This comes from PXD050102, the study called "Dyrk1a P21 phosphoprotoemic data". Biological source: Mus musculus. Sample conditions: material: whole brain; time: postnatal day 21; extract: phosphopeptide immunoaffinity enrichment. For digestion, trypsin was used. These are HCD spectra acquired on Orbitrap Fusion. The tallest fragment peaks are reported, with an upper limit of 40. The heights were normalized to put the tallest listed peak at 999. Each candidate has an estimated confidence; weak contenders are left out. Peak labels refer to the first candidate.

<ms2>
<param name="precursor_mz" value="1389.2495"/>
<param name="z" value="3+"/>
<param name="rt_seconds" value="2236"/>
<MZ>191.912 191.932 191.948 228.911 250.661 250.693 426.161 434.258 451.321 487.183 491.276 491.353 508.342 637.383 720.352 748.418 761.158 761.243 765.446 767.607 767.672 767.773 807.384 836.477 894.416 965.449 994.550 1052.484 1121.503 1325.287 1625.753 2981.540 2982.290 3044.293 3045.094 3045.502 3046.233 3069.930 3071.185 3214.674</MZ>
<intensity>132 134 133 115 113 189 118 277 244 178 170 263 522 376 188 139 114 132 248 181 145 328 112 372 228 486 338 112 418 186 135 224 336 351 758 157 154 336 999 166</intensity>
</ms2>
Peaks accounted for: y1 +K(tmtpro) (451.32); y2 +G (508.34); y3 +E (637.38); y4 +Q (765.45); y5 +A (836.48); y7 +GT (994.55); b1 +(tmtpro)-E (434.26); b2 +G (491.28); b5 +GGD (720.35); b6 +S (807.38); b7 +S (894.42); b8 +A (965.45); b9 +S (1052.48); y4-NH3 (748.42); y13-H2O (1625.75); b10-H3PO4 (1121.50)
Peptide: (tmtpro)-EGGGDSSASS(ph)PTEEEQEQGEM(ox)SAC(cam)SDEGTAQEGK(tmtpro)
Posterior probability: 55%
Next best: (tmtpro)-EGGGDSSASSPTEEEQEQGEM(ox)SAC(cam)S(ph)DEGTAQEGK(tmtpro) (20%); (tmtpro)-EGGGDSSASSPTEEEQEQGEM(ox)S(ph)AC(cam)SDEGTAQEGK(tmtpro) (10%)
Too few site-determining ions to place the modification firmly.
Source protein: MARCKS-related protein (Marcksl1, P28667)
Location: 111-144
Taxon: Mus musculus